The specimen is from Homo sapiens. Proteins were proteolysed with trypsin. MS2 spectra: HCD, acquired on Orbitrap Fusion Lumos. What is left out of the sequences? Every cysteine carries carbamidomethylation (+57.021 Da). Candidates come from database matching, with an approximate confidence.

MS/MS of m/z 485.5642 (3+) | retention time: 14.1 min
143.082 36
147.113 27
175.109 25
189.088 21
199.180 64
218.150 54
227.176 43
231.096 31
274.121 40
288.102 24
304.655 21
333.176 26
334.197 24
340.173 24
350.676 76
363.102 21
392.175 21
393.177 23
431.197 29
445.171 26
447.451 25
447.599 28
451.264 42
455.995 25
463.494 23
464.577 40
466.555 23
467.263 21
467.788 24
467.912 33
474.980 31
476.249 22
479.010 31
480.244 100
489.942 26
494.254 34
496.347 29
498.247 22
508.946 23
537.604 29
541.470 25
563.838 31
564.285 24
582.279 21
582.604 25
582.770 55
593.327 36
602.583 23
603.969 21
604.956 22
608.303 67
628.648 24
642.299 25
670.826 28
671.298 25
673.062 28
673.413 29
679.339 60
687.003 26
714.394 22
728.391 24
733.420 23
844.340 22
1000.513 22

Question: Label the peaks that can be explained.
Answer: 147.113 y1; 218.150 y2; 333.176 y3; 480.244 y4; 608.303 y5; 304.655 y5++; 679.339 y6; 340.173 y6++; 671.298 y10++; 274.121 b2; 582.279 y9-H2O++; 582.770 y9-NH3++

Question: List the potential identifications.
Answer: LCEK(gg)MAQFDAK
Confidence in the match: 0.99
Close rivals: n/a